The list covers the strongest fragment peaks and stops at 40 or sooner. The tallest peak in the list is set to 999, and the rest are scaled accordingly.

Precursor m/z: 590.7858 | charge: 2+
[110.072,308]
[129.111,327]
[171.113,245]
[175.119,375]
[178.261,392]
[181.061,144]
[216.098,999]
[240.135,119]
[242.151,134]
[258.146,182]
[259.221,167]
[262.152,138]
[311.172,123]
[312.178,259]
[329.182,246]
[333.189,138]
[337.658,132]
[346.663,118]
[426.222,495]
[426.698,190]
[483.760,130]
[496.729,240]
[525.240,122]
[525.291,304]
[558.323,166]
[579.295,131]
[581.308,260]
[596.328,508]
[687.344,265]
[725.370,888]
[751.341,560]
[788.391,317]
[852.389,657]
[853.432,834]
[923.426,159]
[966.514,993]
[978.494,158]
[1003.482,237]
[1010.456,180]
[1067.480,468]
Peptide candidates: {"IGSATGDM(+15.99)VASR": "near certain"}
Modified residues: oxidation on M8; Formula: C46H81N15O19S; Backbone bonds with an ion: 9 of 11; From protein: Glucokinase (glk, Q2KDT9); Protein positions: 130-141; Organism: Rhizobium etli; Precursor neutral mass: 1179.557 Da
What each peak is:
175.119: y(1) +R
262.152: y(2) +S
333.189: y(3) +A
579.295: y(5) +M(+15.99)V
751.341: y(7) +GD
852.389: y(8) +T
426.698: y(8)++
923.426: y(9) +A
1010.456: y(10) +S
1067.480: y(11) +G
171.113: b(2) +IG
258.146: b(3) +S
329.182: b(4) +A
687.344: y(7)-CH4SO
788.391: y(8)-CH4SO
496.729: y(10)-H2O++
1003.482: y(11)-CH4SO
525.240: y(11)-H2O++
240.135: b(3)-H2O
311.172: b(4)-H2O
Likely interfering peptide: SQLQEAVGGHR [z=2] - b(2) 216.098, y(2) 312.178, y(4) 426.222, y(5) 525.291, y(6) 596.328, y(7) 725.370, y(8) 853.432, y(9) 966.514

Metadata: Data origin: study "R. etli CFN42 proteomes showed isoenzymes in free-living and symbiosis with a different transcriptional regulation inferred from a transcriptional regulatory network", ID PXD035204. Sample: Rhizobium etli CFN 42. Comparative proteomics of Rhizobium etli CFN42 grown free-living for 6 h in ammonium-succinate minimal medium versus bacteroids isolated from Phaseolus vulgaris nodules at 18 days post-inoculation. Protein profiles were used to identify condition-specific isoenzymes and to infer transcriptional regulatory networks for each state. Sample conditions: strain: CFN42; material: free-living cells; setting: free-living culture; time: 6 h growth; medium: minimal medium with ammonium chloride and succinate. Cleaved with trypsin. The instrument was LTQ, and the fragmentation method was HCD.